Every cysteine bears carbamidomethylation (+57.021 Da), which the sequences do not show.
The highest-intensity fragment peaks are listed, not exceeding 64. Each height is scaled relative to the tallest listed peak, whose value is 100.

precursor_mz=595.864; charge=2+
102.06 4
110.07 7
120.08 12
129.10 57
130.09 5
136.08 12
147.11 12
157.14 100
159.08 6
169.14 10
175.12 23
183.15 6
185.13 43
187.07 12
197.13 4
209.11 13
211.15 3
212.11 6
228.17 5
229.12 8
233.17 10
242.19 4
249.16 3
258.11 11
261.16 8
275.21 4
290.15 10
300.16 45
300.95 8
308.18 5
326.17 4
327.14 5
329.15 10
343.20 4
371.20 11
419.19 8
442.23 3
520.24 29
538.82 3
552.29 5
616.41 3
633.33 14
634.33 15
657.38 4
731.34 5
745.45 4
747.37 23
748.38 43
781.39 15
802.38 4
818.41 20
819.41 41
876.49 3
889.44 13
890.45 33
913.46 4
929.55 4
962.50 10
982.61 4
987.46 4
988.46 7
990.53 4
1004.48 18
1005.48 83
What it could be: {"AHVILPYHIK": 0.90}
Mods: none
Molecular formula: C58H91N15O12
Monoisotopic mass: 1189.6972 Da
Explained intensity: 13%
Bond coverage: 4 of 9
Source protein: Adenylosuccinate synthetase (purA, A0AAW9K7M9)
Residues: 102-111
Protein's organism: Carnobacterium maltaromaticum
Neutral mass: 1189.713 Da
Marked peaks:
- immonium H, 110.07
- y1-H2O, 129.10
- y1-NH3, 130.09
- immonium Y, 136.08
- y1, 147.11
- b2, 209.11
- y2-H2O, 242.19
- b3, 308.18
- y5, 657.38
- y8, 982.61
Probable second peptide in the scan: ALDAANLTEDR, charge 2, m/z 594.80; its peaks: y1 175.12, b2 185.13, y2 290.15, b3 300.16, b4 371.20, y3 419.19, b5 442.23, y4 520.24, y5 633.33, y6 747.37, y7 818.41, y8 889.44, y9 1004.48

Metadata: Recorded for this sample: material: bacterial cells; medium: meat simulation medium; time: exponential growth phase. The enzyme used for digestion was trypsin. Spectra were acquired by HCD fragmentation; the instrument was Q Exactive HF-X.